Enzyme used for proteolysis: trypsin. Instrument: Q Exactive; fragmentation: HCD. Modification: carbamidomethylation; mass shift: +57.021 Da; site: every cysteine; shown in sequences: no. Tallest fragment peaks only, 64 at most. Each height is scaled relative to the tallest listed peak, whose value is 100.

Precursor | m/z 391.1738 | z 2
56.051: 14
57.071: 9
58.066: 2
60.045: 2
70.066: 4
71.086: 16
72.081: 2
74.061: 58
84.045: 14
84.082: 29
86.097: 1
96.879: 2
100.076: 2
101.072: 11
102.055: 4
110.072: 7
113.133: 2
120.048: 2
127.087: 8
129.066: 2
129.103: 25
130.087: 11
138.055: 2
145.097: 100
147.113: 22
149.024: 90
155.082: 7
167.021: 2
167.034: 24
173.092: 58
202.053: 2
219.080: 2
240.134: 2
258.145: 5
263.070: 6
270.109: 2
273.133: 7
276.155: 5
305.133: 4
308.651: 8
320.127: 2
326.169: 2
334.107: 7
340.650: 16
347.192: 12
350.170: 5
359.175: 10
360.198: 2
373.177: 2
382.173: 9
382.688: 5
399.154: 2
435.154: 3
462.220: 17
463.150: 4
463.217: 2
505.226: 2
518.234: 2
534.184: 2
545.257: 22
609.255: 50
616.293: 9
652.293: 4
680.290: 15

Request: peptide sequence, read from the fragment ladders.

The neutral mass calculated from the precursor m/z 391.1738 and charge 2+ is 780.333 Da.

y series from the C-terminal end, starting value H2O + H+ (19.018):
y1 147.113: +128.095 = K
y2 276.155: +129.042 = E
y3 347.192: +71.037 = A
y4 462.220: +115.028 = D
y5 609.255: +147.035 = M(+15.99)
y6 680.290: +71.035 = A
Step from the last y ion to MH+: 101.05 = T

b ladder as read from the N-terminus, with a proton (1.007) as the base:
b2 173.092: +172.085 = maybe A + T; order not shown
b3 320.127: +147.035 = M(+15.99)
b4 435.154: +115.027 = D
End of the b ladder to MH+ - H2O: 328.18 = residues left unassigned

Match: TAM[Oxidation]DAEK, calculated mass 780.332 Da.

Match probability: 0.99
Ion assignments: 147.113 is y1 +K | 276.155 is y2 +E | 347.192 is y3 +A | 462.220 is y4 +D | 609.255 is y5 +M[Oxidation] | 305.133 is y5²⁺ | 680.290 is y6 +A | 340.650 is y6²⁺ | 173.092 is b2 +TA | 320.127 is b3 +M[Oxidation] | 435.154 is b4 +D | 129.103 is y1-H2O | 130.087 is y1-NH3 | 258.145 is y2-H2O | 545.257 is y5-CH4SO | 273.133 is y5-CH4SO²⁺ | 616.293 is y6-CH4SO | 308.651 is y6-CH4SO²⁺ | 155.082 is b2-H2O | 74.061 is a1 | 145.097 is a2 | 359.175 is prec-CH4SO²⁺ | 219.080 is int(AM[Oxidation]) | 263.070 is int(M[Oxidation]D) | 334.107 is int(AM[Oxidation]D) | 463.150 is int(M[Oxidation]DAE) | 84.045 is immonium E-H2O | 84.082 is immonium K-NH3 | 102.055 is immonium E